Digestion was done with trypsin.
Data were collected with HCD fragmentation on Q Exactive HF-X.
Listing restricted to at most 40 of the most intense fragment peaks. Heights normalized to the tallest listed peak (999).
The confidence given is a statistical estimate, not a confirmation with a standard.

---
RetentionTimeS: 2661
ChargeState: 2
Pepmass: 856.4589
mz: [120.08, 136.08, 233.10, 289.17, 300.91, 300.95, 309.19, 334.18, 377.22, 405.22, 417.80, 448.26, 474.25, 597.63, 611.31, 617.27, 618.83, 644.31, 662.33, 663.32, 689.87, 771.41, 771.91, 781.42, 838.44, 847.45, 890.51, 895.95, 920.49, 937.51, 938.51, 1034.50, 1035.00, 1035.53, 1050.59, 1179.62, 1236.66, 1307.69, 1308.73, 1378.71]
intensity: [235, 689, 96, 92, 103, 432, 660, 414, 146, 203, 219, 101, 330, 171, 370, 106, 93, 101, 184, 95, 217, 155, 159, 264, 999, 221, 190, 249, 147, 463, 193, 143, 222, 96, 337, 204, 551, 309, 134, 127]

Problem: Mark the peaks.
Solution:
ion	m/z
y2	289.17
y4	474.25
y5	611.31
y7	781.42
y8	838.44
y9	937.51
y10	1050.59
y11	1179.62
y12	1236.66
y12++	618.83
y13	1307.69
y14++	689.87
y15++	771.41
b3	334.18
b4	405.22
b7	662.33
y9-NH3	920.49
b7-H2O	644.31
a4	377.22
parent-H2O++	847.45
Imm-Y	136.08
y15++ isotope	771.91

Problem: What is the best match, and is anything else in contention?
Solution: GLYAAGELVGGLHGQNR [high]

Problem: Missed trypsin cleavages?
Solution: Zero missed sites.